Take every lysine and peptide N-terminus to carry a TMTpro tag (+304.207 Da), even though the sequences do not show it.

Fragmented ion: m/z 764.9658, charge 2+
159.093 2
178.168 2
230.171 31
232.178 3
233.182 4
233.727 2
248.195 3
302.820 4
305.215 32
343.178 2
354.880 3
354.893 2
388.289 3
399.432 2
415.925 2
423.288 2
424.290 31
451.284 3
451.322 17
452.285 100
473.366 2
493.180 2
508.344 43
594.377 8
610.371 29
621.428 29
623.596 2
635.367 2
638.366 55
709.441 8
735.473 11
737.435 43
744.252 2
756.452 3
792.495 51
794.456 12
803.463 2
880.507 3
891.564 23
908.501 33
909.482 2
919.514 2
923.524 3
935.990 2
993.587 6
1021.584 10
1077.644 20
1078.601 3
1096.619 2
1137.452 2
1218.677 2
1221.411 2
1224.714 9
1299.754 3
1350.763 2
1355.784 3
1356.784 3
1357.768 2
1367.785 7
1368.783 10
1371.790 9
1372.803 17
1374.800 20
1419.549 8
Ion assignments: 451.32 (y1 +K), 508.34 (y2 +G), 621.43 (y3 +L), 735.47 (y4 +N), 792.50 (y5 +G), 891.56 (y6 +V), 1077.64 (y7 +W), 452.29 (b1 +F), 638.37 (b2 +W), 737.44 (b3 +V), 794.46 (b4 +G), 908.50 (b5 +N), 1021.58 (b6 +L), 1078.60 (b7 +G), 424.29 (a1), 610.37 (a2), 709.44 (a3), 880.51 (a5), 993.59 (a6), 756.45 (precursor-NH3^2), 343.18 (WVG internal), 159.09 (imm(W)), 305.22 (whole tag)
Top hit: FWVGNLGK (confidence 99%)
PTMs: only the fixed ones
Chemical formula: C61[13C]14H115N13[15N]4O16
Calculated monoisotopic mass: 1527.9059 Da
Precursor error: +7.3 ppm
Bond coverage: 7 of 7
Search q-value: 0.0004
Protein: Peroxisomal acyl-coenzyme A oxidase 3 (Acox3, Q9EPL9)
Residues: 195-202
Organism: Mus musculus
Neutral mass: 1527.917 Da
Stretches of unproven order: none

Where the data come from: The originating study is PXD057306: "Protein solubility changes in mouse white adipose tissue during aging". The origin of the sample is Mus musculus. Digested with trypsin. Measured on Q Exactive HF (HCD).